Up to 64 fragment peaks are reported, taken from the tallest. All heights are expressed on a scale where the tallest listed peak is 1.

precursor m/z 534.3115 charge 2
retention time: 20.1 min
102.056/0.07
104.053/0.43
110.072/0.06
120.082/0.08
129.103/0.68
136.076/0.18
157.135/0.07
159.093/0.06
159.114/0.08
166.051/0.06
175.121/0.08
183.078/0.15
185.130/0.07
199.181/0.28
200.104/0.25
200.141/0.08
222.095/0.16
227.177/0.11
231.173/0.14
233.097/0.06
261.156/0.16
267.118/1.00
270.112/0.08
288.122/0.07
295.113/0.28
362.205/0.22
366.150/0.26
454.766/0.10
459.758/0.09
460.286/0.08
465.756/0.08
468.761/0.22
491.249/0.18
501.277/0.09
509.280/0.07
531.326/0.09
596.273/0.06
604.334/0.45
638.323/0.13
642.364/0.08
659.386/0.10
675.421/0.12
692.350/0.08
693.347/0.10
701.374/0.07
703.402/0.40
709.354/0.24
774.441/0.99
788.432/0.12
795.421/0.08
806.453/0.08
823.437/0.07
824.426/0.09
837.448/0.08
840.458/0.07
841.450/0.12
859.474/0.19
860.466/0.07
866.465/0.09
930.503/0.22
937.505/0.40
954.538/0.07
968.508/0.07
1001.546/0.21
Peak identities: 231.173 (y2) | 841.450 (y7) | 954.538 (y8) | 227.177 (b2) | 509.280 (b4) | 638.323 (b5) | 709.354 (b6) | 837.448 (b7) | 468.761 (b8(2+)) | 823.437 (y7-18) | 824.426 (y7-17) | 937.505 (y8-17) | 459.758 (b8-18(2+)) | 199.181 (a2) | 102.056 (imm. E) | 110.072 (imm. H)
Interpretation: LLH[Oxidation]EEAKVL
P(correct): 75%

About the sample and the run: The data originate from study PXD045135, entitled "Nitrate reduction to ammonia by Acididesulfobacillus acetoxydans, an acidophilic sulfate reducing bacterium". The biological material was derived from Acididesulfobacillus acetoxydans. Conditions of this sample: strain: DSM 29876; material: cells; medium: anoxic basal medium with glycerol and yeast extract; time: mid-exponential phase; treatment: sulfate as electron acceptor (20 mM sulfate). Digestion was done with trypsin. MS instrument: Orbitrap Exploris 480 | fragmentation: HCD.